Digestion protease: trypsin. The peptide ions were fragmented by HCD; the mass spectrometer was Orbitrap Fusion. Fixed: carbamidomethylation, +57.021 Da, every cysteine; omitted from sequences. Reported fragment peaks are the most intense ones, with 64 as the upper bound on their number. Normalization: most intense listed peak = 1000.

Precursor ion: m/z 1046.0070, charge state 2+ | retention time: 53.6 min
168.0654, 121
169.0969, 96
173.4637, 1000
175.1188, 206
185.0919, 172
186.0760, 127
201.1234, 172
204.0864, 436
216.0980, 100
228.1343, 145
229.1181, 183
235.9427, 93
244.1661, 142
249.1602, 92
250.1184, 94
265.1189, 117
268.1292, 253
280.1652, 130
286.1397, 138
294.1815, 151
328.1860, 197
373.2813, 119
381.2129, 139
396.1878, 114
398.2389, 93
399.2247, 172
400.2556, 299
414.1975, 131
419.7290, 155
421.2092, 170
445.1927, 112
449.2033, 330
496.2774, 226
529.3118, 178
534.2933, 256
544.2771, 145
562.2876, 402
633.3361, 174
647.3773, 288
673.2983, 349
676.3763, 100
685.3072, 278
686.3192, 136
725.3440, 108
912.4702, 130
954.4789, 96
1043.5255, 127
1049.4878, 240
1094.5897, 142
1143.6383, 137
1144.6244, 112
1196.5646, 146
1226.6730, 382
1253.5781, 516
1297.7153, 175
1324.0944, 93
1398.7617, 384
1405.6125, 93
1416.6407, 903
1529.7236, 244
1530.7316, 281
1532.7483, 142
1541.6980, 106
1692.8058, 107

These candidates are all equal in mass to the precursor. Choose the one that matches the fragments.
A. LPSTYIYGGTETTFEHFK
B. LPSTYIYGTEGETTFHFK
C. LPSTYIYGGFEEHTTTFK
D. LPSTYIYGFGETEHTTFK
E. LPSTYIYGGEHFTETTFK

D.

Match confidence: 99%
Annotation: y12+ at 1416.64 | y11+ at 1253.58 | b5+ at 562.29 | internal PSTY at 449.20 | y13+ isotope at 1530.73 | a5+ at 534.29 | internal PST-H2O at 268.13 | y13+ at 1529.72 | y9+ at 1049.49 | y4+ at 496.28 | y5+ at 633.34 | b4+ at 399.22 | y2+ at 294.18 | y10+ at 1196.56 | b5-H2O+ at 544.28 | b4-H2O+ at 381.21 | internal PST at 286.14 | b3-H2O+ at 280.17 | y14+ at 1692.81